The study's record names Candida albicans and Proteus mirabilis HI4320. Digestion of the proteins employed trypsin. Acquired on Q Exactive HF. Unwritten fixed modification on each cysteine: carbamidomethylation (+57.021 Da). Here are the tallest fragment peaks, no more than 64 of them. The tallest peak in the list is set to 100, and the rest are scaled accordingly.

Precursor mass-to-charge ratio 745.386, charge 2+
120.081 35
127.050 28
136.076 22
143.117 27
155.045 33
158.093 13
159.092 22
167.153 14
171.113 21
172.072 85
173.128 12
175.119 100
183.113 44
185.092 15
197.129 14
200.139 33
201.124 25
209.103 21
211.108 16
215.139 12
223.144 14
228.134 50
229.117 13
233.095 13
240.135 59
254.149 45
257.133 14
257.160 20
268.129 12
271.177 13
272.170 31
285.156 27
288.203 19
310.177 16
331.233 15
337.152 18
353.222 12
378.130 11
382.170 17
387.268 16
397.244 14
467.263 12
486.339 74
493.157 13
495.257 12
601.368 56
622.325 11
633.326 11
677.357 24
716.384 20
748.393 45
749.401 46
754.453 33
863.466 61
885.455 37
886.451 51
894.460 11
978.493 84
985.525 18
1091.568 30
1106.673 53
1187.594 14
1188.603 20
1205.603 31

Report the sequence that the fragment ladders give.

The precursor ion (m/z 745.386, charge 2+) has a neutral mass of 1488.757 Da.

y-ion ladder, read starting at the C-terminus, from H2O plus a proton (19.018):
y1 175.119: +156.101 = R
y2 288.203: +113.084 = L/I
y3 387.268: +99.065 = V
y4 486.339: +99.071 = V
y5 601.368: +115.029 = D
y6 716.384: +115.016 = D
y7 863.466: +147.082 = F
y8 978.493: +115.027 = D
y9 1091.568: +113.075 = L/I
y10 1205.603: +114.035 = N
From the final y ion to the full peptide (MH+): 284.16 = possibly Q + R

b ladder, starting at 1.007 for a proton, read from the N-terminus:
b2 172.072: +171.065 = possibly G + N
b3 285.156: +113.084 = L/I

Putting the steps together: (171.065 Da)LNLDFDDVVLR. This is not a full sequence. Read L as L or I.

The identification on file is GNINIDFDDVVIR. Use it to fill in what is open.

171.065: GN, 171.064 by calculation
Peptide mass: 1488.757 Da (calculated).

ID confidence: 0.99
Fragment annotation:
120.081 F immonium
155.045 b2-17
158.093 y1-17
172.072 b2
175.119 y1
200.139 internal NI-28
201.124 internal ID-28
228.134 internal NI
229.117 internal ID
257.160 a3
268.129 b3-17
271.177 y2-17
285.156 b3
288.203 y2
378.130 internal DFD
382.170 b4-17
387.268 y3
486.339 y4
493.157 internal DFDD
495.257 b5-17
601.368 y5
716.384 y6
863.466 y7
978.493 y8
1091.568 y9
1187.594 y10-18
1188.603 y10-17
1205.603 y10